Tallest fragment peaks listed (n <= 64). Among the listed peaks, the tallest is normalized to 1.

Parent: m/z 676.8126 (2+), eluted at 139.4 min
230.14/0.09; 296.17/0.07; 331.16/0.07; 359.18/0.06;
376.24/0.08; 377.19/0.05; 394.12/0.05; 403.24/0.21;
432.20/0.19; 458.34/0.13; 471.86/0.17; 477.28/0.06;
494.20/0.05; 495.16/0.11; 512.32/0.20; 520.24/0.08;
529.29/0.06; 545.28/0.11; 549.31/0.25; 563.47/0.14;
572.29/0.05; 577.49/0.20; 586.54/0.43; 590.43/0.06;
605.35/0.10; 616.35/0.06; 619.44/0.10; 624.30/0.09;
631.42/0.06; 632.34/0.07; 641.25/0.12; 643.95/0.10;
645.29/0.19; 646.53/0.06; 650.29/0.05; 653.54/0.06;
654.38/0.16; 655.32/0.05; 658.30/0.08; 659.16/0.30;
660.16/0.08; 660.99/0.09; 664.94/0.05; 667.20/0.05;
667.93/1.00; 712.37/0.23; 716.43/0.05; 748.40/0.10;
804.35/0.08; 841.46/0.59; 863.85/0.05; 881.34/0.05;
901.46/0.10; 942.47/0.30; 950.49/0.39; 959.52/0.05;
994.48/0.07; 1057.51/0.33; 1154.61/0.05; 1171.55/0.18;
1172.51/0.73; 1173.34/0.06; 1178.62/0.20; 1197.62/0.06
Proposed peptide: (tmt)-VGYYETDNY - 99%
PTMs: a TMT 6/10/11-plex tag on the N-terminus
Calculated mass: 1351.6135 Da
Error: -2.1 ppm
Matched intensity: 39%
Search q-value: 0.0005
Order taken from the database: V1-Y3
Marked peaks: 296.17 y2; 394.12 y3-NH3; 494.20 y4-H2O; 495.16 y4-NH3; 512.32 y4; 549.31 b3; 624.30 y5-NH3; 641.25 y5; 667.93 prec-H2O²⁺; 712.37 b4; 804.35 y6; 841.46 b5; 942.47 b6; 1057.51 b7; 1154.61 b8-NH3; 1171.55 b8

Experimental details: Sample: Rattus norvegicus. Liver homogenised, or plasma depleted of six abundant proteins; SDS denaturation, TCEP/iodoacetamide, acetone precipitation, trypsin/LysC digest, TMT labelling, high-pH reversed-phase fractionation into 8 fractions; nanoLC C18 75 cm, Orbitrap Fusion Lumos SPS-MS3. Sample conditions: strain: Han Wistar (RjHan:WI); time: 12 weeks on diet; diet: CDAA and CSAA animals mixed in one TMT plex. Proteins were proteolysed with trypsin. Acquisition details: instrument Orbitrap Fusion Lumos, fragmentation CID. Fragment tolerance: 0.5 m/z.